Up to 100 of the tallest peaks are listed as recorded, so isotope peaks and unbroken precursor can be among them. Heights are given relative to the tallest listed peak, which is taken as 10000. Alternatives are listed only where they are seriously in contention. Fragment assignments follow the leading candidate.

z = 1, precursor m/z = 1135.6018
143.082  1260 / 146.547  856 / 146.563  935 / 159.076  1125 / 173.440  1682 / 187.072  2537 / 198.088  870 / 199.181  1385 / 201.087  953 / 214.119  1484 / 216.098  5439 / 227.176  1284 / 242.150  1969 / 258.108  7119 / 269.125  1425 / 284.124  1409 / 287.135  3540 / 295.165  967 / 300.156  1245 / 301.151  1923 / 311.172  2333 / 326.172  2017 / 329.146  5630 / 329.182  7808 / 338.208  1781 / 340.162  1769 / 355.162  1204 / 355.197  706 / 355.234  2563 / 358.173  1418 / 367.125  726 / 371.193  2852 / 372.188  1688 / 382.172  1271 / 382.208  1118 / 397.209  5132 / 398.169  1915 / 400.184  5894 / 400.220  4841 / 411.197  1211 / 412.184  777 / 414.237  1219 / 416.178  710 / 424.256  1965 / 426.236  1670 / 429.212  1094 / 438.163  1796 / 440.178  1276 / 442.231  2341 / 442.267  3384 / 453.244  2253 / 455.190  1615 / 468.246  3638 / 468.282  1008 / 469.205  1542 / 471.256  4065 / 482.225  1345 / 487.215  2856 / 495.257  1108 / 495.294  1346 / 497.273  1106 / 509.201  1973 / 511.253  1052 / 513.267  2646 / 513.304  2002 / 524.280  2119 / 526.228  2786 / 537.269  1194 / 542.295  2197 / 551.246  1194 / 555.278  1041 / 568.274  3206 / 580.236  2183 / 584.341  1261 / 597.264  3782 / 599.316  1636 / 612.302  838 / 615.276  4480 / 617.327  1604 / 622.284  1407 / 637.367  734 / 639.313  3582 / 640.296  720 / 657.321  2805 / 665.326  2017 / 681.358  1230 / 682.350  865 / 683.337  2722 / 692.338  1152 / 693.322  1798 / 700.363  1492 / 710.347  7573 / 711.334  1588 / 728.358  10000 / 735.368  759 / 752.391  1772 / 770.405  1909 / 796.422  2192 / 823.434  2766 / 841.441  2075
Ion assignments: 728.358 b8 | 329.182 internal SQL | 710.347 b8-H2O | 258.108 b3 | 400.184 b5 | 329.146 b4 | 400.220 internal ASQL | 615.276 b7 | 597.264 b7-H2O | 287.135 internal ASQ | 442.267 internal SQLI | 487.215 b6 | 823.434 b9-H2O | 355.234 internal QLI | 187.072 b2 | 311.172 internal SQL-H2O | 841.441 b9 | 301.151 a4 | 372.188 a5 | 711.334 b8-NH3 | 469.205 b6-H2O | 700.363 a8 | 214.119 internal AAA | 269.125 internal ASQ-H2O | 358.173 internal AASQ | 382.172 b5-H2O | 159.076 a2 | 295.165 y2
First choice: GEAAASQLILY
Match confidence: confident
Runners-up: nothing close
Modifications: none | Formula: C51H82N12O17 | Theoretical neutral mass: 1134.5921 Da | Error: +2.1 ppm | Matched intensity: 43% | Bonds covered: 8 of 10 | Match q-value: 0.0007 | Source protein: ATP synthase mitochondrial F1 complex assembly factor 1 (ATPAF1, Q5TC12) | Protein positions: 231-241 | Taxon: Homo sapiens | Observed mass: 1134.595 Da

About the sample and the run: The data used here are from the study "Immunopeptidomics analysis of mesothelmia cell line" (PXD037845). Sample organism: Homo sapiens. Protease digestion: not performed. Acquisition was done on Orbitrap Fusion.